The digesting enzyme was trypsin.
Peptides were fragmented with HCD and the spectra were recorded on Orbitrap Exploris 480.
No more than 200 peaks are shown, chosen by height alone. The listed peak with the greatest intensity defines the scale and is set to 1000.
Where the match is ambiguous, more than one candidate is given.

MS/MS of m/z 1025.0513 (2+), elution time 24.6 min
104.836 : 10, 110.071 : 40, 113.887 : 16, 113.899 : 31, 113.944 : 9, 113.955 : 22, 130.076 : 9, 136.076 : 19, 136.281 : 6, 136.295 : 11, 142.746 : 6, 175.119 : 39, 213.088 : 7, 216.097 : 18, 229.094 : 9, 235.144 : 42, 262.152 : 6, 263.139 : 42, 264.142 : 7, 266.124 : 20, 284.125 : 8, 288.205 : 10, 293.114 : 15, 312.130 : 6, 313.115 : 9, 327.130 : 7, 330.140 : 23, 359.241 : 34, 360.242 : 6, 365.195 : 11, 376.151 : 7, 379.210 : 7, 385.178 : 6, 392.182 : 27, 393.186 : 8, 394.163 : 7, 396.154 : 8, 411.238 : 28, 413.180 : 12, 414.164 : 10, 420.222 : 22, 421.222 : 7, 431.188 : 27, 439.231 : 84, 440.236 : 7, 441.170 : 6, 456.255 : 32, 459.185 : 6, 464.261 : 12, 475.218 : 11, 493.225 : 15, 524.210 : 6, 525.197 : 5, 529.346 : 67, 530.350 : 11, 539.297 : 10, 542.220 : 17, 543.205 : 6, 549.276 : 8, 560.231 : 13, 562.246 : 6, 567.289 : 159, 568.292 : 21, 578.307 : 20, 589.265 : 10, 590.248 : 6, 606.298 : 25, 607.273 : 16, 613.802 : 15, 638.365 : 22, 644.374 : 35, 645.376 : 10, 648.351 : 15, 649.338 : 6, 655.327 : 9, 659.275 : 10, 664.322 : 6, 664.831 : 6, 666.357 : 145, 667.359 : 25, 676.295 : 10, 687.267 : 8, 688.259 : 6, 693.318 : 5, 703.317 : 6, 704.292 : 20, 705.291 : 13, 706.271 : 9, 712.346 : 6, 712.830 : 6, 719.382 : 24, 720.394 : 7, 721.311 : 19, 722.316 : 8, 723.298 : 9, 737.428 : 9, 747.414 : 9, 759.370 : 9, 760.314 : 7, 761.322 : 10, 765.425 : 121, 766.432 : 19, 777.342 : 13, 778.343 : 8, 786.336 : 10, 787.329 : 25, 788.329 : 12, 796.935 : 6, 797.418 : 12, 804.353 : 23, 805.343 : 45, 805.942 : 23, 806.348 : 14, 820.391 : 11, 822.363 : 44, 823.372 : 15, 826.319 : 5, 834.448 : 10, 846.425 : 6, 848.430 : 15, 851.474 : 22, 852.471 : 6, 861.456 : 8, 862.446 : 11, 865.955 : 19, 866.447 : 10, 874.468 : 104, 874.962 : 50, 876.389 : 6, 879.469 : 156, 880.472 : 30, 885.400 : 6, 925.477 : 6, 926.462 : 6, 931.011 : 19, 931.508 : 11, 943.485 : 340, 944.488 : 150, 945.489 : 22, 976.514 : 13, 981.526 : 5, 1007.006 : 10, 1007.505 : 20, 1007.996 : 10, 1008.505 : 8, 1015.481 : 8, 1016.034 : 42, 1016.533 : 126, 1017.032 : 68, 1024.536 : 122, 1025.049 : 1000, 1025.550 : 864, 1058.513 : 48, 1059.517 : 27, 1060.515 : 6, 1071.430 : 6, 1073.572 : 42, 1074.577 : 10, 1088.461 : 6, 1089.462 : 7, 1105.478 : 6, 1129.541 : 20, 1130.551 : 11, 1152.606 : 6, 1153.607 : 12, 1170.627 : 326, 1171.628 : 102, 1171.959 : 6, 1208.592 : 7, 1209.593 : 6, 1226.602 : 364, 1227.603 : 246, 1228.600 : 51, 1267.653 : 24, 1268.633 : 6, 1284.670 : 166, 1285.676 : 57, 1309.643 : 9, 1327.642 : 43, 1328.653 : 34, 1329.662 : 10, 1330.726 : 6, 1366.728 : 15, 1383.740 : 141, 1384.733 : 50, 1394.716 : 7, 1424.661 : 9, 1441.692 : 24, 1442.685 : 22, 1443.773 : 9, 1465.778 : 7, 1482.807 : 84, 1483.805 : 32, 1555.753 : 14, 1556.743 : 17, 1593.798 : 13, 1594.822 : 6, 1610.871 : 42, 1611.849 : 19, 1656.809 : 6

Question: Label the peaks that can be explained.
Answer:
| m/z | ion |
|---|---|
| 175.119 | y1 |
| 262.152 | y2 |
| 420.222 | y4 |
| 606.298 | y5 |
| 719.382 | y6 |
| 848.430 | y7 |
| 1170.627 | y10 |
| 1284.670 | y11 |
| 1383.740 | y12 |
| 1482.807 | y13 |
| 1610.871 | y14 |
| 805.942 | y14^2 |
| 874.468 | y15^2 |
| 931.011 | y16^2 |
| 981.526 | y17^2 |
| 439.231 | b4 |
| 567.289 | b5 |
| 666.357 | b6 |
| 765.425 | b7 |
| 879.469 | b8 |
| 976.514 | b9 |
| 1073.572 | b10 |
| 1330.726 | b12 |
| 1152.606 | y10-H2O |
| 1153.607 | y10-NH3 |
| 1267.653 | y11-NH3 |
| 1465.778 | y13-NH3 |
| 796.935 | y14-H2O^2 |
| 797.418 | y14-NH3^2 |
| 865.955 | y15-NH3^2 |
| 549.276 | b5-H2O |
| 648.351 | b6-H2O |
| 649.338 | b6-NH3 |
| 747.414 | b7-H2O |
| 861.456 | b8-H2O |
| 862.446 | b8-NH3 |
| 1611.849 | b14-H2O |
| 411.238 | a4 |
| 539.297 | a5 |
| 638.365 | a6 |
| 737.428 | a7 |
| 851.474 | a8 |
| 1016.034 | precursor-H2O^2 |
| 1016.533 | precursor-NH3^2 |
| 1025.049 | precursor^2 |
| 266.124 | internal HQ |
| 365.195 | internal HQV |
| 379.210 | internal IHQ |
| 464.261 | internal HQVV |
| 110.071 | imm(H) |
| 421.222 | y4 isotope |
| 440.236 | b4 isotope |
| 568.292 | b5 isotope |
| 667.359 | b6 isotope |
| 766.432 | b7 isotope |
| 852.471 | a8 isotope |
| 880.472 | b8 isotope |
| 931.508 | y16^2 isotope |
| 1017.032 | precursor-NH3^2 isotope |
| 1025.550 | precursor^2 isotope |
| 1074.577 | b10 isotope |
| 1171.628 | y10 isotope |
| 1285.676 | y11 isotope |
| 1384.733 | y12 isotope |
| 1483.805 | y13 isotope |

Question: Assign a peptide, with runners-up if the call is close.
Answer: STIHQVVNPPKELWGTSR
Assignment confidence: very strong
Could also be: none

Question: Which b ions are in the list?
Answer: b4, b5, b6, b7, b8, b9, b10 and b12.